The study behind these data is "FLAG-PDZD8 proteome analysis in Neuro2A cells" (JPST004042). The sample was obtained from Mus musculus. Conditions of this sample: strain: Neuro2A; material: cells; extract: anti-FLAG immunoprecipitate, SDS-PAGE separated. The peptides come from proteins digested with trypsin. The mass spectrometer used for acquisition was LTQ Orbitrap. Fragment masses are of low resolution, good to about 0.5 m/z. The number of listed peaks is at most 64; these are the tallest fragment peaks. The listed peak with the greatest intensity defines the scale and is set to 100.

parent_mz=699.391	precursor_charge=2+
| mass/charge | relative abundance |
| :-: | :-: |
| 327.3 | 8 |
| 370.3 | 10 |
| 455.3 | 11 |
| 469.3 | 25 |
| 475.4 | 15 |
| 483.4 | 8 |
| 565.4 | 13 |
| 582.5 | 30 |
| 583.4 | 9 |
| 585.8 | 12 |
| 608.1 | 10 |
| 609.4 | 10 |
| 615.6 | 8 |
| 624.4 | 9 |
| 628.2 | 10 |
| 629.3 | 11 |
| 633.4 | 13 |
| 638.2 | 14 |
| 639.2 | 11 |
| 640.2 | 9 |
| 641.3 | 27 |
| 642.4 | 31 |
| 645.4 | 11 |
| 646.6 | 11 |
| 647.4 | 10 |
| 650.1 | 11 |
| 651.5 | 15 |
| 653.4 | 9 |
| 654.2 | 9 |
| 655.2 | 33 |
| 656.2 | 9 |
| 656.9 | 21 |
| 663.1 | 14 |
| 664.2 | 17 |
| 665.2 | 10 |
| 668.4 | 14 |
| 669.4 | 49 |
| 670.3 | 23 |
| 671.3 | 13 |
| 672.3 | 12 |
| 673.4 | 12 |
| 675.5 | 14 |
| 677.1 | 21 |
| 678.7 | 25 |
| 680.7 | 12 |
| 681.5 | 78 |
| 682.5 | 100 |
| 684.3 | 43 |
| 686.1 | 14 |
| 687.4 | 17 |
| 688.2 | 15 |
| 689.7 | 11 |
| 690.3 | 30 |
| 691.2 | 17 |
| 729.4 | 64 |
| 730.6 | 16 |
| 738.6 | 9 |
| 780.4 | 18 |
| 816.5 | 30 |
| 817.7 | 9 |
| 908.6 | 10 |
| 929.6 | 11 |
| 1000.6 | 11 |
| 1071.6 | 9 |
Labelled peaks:
642.4 → y6
729.4 → y7
816.5 → y8
929.6 → y9
1000.6 → y10
1071.6 → y11
327.3 → b3
469.3 → b5
582.5 → b6
669.4 → b7
624.4 → y6-18
651.5 → b7-18
370.3 → a4
690.3 → precursor-18^2
583.4 → b6+i
670.3 → b7+i
730.6 → y7+i
817.7 → y8+i
Top hit: [Carbamidomethyl]-VVAAALSSPVEAAR
Estimated probability: 35%
Could also be: another sequence or form (65%)
Neutral mass: 1396.767 Da